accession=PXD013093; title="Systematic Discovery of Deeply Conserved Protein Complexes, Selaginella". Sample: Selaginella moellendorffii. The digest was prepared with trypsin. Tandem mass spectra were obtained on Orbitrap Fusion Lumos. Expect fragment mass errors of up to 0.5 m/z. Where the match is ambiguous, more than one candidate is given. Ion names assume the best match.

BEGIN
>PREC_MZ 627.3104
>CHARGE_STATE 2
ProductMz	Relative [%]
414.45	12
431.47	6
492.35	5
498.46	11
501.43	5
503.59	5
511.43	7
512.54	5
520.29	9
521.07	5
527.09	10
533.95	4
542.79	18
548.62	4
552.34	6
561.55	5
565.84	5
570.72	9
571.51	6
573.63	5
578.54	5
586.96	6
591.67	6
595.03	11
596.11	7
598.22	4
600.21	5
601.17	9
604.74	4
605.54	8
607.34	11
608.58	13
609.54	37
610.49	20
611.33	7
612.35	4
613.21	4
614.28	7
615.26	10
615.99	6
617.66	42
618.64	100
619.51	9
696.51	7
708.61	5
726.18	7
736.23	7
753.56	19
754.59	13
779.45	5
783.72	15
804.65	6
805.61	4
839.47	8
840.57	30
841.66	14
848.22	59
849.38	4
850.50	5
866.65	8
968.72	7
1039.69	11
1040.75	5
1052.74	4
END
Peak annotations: 609.54 = y5; 696.51 = y6; 753.56 = y7; 840.57 = y8; 1039.69 = y10; 414.45 = b4; 501.43 = b5; 618.64 = p-H2O(2+); 841.66 = y8 M+1; 1040.75 = y10 M+1
Ranked matches:
1. LTAQSGSGETFR | confident
Formula: C52H84N16O20 | Mass error: +1.2 ppm | Organism: Selaginella moellendorffii | Neutral mass: 1252.606 Da